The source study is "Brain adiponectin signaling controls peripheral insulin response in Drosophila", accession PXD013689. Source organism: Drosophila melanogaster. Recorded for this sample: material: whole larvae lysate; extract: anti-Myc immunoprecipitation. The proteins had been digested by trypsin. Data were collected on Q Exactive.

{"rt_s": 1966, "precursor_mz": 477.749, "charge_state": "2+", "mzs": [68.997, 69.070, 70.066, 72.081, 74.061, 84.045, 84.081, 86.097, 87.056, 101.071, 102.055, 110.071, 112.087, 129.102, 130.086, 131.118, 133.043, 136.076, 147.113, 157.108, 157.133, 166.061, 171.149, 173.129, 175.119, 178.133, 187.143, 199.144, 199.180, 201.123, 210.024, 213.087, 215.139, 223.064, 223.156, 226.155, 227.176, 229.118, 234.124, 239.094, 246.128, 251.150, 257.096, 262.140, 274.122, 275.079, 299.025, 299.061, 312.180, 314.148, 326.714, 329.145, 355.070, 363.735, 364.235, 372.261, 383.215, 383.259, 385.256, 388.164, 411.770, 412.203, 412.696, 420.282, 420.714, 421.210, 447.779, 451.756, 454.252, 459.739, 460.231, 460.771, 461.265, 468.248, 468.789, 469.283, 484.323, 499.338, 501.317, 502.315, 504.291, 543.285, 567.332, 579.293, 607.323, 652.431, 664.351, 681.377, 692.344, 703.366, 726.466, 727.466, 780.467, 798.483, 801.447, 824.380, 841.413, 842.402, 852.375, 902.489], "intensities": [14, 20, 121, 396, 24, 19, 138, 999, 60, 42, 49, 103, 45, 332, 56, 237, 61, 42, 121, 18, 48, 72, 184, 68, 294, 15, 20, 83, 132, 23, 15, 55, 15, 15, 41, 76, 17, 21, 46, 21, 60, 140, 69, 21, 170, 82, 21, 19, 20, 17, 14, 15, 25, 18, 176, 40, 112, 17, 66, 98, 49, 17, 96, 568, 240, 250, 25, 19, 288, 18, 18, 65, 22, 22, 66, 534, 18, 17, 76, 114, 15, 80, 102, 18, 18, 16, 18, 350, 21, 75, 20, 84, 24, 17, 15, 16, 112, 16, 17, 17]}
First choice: IC[Carbamidomethyl]NLAAHR 0.99
Modified residues: carbamidomethylation on C2; Intensity explained: 37%; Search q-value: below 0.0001; Protein's organism: Drosophila melanogaster; Precursor neutral mass: 953.483 Da
Fragment annotation: 86.097 [imm(L/I)] | 87.056 [imm(N)] | 110.071 [imm(H)] | 112.087 [imm(R-NH3)] | 133.043 [imm(C(cam))] | 157.108 [y1-H2O] | 175.119 [y1] | 246.128 [a2] | 274.122 [b2] | 312.180 [y2] | 383.215 [y3] | 388.164 [b3] | 412.696 [y7-NH3++] | 421.210 [y7++] | 454.252 [y4] | 567.332 [y5] | 664.351 [y6-NH3] | 681.377 [y6] | 824.380 [y7-NH3] | 841.413 [y7]